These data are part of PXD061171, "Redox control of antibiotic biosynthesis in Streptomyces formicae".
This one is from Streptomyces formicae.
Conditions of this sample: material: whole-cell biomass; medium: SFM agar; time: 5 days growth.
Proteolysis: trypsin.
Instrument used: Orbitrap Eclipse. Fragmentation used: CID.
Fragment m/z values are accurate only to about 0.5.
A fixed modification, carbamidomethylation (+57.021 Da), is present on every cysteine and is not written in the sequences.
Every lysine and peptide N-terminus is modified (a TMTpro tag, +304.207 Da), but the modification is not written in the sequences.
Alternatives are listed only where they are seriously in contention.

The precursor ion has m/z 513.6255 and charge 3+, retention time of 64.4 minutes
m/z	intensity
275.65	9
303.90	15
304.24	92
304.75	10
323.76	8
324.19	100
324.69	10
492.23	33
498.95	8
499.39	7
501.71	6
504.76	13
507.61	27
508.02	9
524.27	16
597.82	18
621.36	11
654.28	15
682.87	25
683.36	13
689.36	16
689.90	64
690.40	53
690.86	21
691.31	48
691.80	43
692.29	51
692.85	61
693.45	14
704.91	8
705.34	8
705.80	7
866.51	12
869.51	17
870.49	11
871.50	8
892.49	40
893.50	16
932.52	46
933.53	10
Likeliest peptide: RADGTLEFLGR
Confidence: 0.99
Alternative assignments: none in contention
PTMs: only the fixed ones; Formula: C61[13C]7H112N18[15N]2O20; Intensity explained: 31%; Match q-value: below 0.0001; Protein: Siderophore biosynthesis non-ribosomal peptide synthetase modules (KY5_3423, A0A291Q9R1)
Ions assigned: 492.23 y(4) | 621.36 y(5) | 892.49 y(8) | 504.76 y(9)^2 | 324.19 b(3)^2 | 524.27 b(7)^2 | 597.82 b(8)^2 | 654.28 b(9)^2 | 682.87 b(10)^2 | 507.61 prec-H2O^3 | 893.50 y(8) M+1